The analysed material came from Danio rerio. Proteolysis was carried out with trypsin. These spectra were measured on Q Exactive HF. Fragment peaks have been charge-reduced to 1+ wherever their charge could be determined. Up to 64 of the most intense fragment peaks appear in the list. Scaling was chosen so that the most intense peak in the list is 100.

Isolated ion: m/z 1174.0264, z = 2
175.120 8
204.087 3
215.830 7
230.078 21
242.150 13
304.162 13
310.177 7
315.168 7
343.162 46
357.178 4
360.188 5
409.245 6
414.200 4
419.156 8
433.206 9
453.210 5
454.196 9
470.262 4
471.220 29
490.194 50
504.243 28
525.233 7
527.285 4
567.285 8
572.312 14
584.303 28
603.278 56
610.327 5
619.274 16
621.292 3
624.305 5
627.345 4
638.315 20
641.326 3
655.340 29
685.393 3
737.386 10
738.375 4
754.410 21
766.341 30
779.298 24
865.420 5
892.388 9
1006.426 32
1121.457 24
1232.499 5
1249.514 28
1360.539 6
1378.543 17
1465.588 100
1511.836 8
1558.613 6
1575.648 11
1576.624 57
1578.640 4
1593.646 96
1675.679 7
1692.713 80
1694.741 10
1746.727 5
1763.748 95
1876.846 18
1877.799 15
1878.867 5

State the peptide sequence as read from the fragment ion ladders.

The precursor at m/z 1174.0264, charge 2+, has a neutral mass of 2346.038 Da.

y series read C-terminus first; origin at water plus a proton (19.018):
y1 175.120: +156.102 = R
y2 304.162: +129.042 = E
y3 433.206: +129.044 = E
y4 504.243: +71.037 = A
y5 619.274: +115.031 = D
y6 779.298: +160.024 = C(+57.02)
y7 892.388: +113.090 = L/I
y8 1006.426: +114.038 = N
y9 1121.457: +115.031 = D
y10 1249.514: +128.057 = Q
y11 1378.543: +129.029 = E
y12 1465.588: +87.045 = S
y13 1593.646: +128.058 = Q
y14 1692.713: +99.067 = V
y15 1763.748: +71.035 = A
y16 1876.846: +113.098 = L/I
Going from the last y ion to the whole peptide (MH+): 470.20 = a stretch of undetermined residues

Take a proton (1.007) as the start and read the b series from the N-terminus:
b2 230.078: +229.071 = a gap that may be D + N (this step gives no order)
b3 343.162: +113.084 = L/I
b4 471.220: +128.058 = Q
b5 584.303: +113.083 = L/I
b6 655.340: +71.037 = A
b7 754.410: +99.070 = V

Partial sequence: [229.071 Da]LQLAVQSEQDNLC(+57.02)DAEER. L = Leu or Ile.

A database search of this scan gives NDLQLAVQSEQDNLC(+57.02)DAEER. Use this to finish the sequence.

The gap of 229.071 is ND, calculated 229.070.
Calculated mass 2346.039 Da; observed 2346.038 Da.

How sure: 0.99
Matched peaks: 175.120 is y1, 230.078 is b2, 242.150 is LQ internal, 304.162 is y2, 315.168 is a3, 343.162 is b3, 357.178 is DLQ internal, 433.206 is y3, 453.210 is b4-H2O, 454.196 is b4-NH3, 470.262 is DLQL internal, 471.220 is b4, 504.243 is y4, 567.285 is b5-NH3, 584.303 is b5, 619.274 is y5, 627.345 is a6, 638.315 is b6-NH3, 655.340 is b6, 737.386 is b7-NH3, 754.410 is b7, 779.298 is y6, 892.388 is y7, 1006.426 is y8, 1121.457 is y9, 1232.499 is y10-NH3, 1249.514 is y10, 1360.539 is y11-H2O, 1378.543 is y11, 1465.588 is y12, 1575.648 is y13-H2O, 1576.624 is y13-NH3, 1593.646 is y13, 1675.679 is y14-NH3, 1692.713 is y14, 1746.727 is y15-NH3, 1763.748 is y15, 1876.846 is y16